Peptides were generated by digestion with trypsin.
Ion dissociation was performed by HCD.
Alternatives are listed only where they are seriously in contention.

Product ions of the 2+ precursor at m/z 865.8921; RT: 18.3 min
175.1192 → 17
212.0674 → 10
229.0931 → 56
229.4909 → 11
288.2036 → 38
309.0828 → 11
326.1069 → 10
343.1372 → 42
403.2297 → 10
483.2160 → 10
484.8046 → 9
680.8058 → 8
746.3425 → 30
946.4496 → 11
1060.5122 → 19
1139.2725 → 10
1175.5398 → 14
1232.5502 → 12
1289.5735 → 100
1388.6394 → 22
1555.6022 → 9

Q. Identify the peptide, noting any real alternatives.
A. NNNVGGDNSINNDDIR
Confidence in the match: 0.99
Next best: none in contention

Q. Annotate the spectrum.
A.
  175.1192 y1
  212.0674 b2-NH3
  229.0931 b2
  288.2036 y2
  326.1069 b3-NH3
  343.1372 b3
  403.2297 y3
  746.3425 y6
  1060.5122 y9
  1175.5398 y10
  1232.5502 y11
  1289.5735 y12
  1388.6394 y13

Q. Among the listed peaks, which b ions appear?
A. b2 and b3.